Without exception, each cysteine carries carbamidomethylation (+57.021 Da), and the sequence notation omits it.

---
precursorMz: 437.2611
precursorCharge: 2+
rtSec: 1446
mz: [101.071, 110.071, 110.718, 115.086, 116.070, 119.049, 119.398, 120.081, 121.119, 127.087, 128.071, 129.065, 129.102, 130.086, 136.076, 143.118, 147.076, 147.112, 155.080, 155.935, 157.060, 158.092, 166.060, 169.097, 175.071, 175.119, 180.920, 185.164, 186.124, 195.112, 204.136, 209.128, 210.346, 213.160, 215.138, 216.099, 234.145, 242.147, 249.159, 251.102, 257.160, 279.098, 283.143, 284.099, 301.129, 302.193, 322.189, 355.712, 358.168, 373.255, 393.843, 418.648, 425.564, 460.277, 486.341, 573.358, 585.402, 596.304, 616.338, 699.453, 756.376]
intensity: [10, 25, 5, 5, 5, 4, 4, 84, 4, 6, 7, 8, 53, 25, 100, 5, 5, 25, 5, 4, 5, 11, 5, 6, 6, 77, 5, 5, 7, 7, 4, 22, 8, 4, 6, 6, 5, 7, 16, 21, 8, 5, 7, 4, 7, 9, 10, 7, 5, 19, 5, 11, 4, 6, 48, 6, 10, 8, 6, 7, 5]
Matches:
* SSNVLVVR (99%)
Modified residues: none; Monoisotopic mass: 872.5080 Da; Mass error: -0.4 ppm; Explained intensity: 24%; Bond coverage: 5 of 7; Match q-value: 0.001; Organism: Phaeodactylum tricornutum; Precursor neutral mass: 872.508 Da; Order taken from the database: none
Assignments:
y1: 175.12
y3: 373.26
y4: 486.34
y5: 585.40
y6: 699.45
b2: 175.07
y1-NH3: 158.09
y2-NH3: 257.16
b2-H2O: 157.06
a2: 147.08

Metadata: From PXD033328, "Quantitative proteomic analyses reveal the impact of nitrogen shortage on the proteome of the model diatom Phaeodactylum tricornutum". Sample origin: Phaeodactylum tricornutum. Sample conditions: strain: Pt1 CCMP2561; material: cells; time: 7 days. The protein sample was treated with trypsin for digestion. The mass spectrometer used was Q Exactive HF, with HCD as the fragmentation method.